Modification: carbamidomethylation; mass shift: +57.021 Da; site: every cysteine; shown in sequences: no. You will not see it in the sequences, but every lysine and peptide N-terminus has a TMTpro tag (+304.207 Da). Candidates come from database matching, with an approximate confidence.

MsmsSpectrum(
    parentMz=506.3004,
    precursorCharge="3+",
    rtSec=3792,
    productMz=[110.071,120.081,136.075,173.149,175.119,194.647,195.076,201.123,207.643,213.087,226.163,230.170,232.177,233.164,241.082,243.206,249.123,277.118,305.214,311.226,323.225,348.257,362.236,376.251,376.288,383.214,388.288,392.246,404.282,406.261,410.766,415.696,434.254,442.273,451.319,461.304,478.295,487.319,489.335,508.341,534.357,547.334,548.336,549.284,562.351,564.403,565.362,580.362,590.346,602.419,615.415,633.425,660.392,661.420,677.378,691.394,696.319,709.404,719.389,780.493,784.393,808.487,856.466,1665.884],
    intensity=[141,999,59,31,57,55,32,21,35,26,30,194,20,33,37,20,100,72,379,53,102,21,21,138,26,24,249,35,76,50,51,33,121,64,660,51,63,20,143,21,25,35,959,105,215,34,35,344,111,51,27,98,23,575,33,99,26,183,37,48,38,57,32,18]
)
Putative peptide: GLSVFEEK [0.55]; alternatively GLSFVEEK [0.15]
The order of two neighbouring residues is in doubt.
Fragment matches, taking the likeliest candidate: {"120.081": "imm(F)", "201.123": "int(LS)", "226.163": "y1 2+", "249.123": "int(FE-CO)", "277.118": "int(FE)", "305.214": "whole tag", "362.236": "b1", "451.319": "y1", "534.357": "a3", "562.351": "b3", "580.362": "y2", "633.425": "a4", "661.420": "b4", "691.394": "y3-H2O", "709.404": "y3", "780.493": "a5", "808.487": "b5", "856.466": "y4"}

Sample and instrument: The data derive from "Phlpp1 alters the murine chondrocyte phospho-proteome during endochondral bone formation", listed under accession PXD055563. The material is from Mus musculus. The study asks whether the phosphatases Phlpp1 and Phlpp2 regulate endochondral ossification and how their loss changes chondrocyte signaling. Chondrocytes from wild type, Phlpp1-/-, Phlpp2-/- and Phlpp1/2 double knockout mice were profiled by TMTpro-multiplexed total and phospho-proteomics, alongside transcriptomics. The sample: material: chondrocytes; extract: total protein (unenriched); fraction: 01. Protein cleavage by trypsin. Acquisition was done on Orbitrap Fusion Lumos.